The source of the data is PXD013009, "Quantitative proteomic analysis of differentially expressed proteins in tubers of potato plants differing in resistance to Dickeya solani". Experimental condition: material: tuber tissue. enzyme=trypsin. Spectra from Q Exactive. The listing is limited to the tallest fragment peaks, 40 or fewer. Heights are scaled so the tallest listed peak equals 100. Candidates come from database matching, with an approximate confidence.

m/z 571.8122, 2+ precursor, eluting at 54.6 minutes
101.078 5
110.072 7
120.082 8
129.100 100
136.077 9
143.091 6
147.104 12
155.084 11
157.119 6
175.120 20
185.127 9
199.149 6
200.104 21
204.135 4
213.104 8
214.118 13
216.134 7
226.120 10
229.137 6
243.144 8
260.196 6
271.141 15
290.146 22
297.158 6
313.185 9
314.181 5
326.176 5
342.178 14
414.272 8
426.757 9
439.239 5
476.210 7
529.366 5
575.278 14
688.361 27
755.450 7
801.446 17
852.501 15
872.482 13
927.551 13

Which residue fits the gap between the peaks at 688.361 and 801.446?
Measured gap 113.085 versus residue mass 113.084: a match to leucine or isoleucine (L/I).

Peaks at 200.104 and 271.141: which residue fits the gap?
Observed 71.037, residue mass 71.037, matched to alanine (A).

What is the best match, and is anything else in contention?
AGAAAILVADDR (confident, 99%)

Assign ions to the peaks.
{"688.361": "y(6)", "290.146": "y(2)", "200.104": "b(3)", "175.120": "y(1)", "801.446": "y(7)", "271.141": "b(4)", "575.278": "y(5)", "342.178": "b(5)", "872.482": "y(8)", "214.118": "internal AAA", "243.144": "a(4)", "476.210": "y(4)", "314.181": "a(5)"}

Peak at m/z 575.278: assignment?
The peak at m/z 575.278 belongs to y(5), i.e. the last 5 residues (VADDR), charge 1+.

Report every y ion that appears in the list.
y1, y2, y4, y5, y6, y7 and y8.

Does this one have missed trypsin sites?
The peptide contains none.

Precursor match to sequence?
Referenced to the computed m/z of 571.8118, the error is +0.6 ppm.